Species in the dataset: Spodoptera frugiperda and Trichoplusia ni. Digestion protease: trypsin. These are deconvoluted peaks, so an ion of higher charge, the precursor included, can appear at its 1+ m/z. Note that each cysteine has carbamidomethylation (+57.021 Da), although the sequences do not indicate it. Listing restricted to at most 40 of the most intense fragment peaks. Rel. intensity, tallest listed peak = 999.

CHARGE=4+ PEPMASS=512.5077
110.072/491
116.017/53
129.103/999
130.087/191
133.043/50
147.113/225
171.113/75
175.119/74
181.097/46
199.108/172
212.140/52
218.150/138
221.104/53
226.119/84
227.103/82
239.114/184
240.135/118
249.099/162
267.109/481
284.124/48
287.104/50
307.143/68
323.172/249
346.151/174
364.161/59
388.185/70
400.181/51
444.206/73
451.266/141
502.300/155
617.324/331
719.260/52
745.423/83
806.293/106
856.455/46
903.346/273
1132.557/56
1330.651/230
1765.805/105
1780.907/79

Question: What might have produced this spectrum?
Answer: HEPPQKPTEEEKN[Deamidated]GNIAK [0.98]

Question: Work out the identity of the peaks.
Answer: y1 (147.113), y2 (218.150), y5 (502.300), y6 (617.324), y7 (745.423), y10 (1132.557), y12 (1330.651), y16 (1780.907), b2 (267.109), b3 (364.161), y1-H2O (129.103), y1-NH3 (130.087), y8-H2O (856.455), b2-H2O (249.099), b3-H2O (346.151), a2 (239.114), internal PT-CO (171.113), internal PT-H2O (181.097), internal PT (199.108), internal PQ (226.119), internal EP (227.103), internal PPQ (323.172), internal N[Deamidated]GNI (400.181), internal PPQK (451.266), imm. H (110.072)

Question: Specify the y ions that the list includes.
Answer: y1, y2, y5, y6, y7, y10, y12 and y16.

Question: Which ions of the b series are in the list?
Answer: b2 and b3.

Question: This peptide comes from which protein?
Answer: Zinc finger matrin-type protein CG9776 (LOC118263496, A0A9R0F612, Spodoptera frugiperda), residues 859 to 876 (shared; other genes: 1).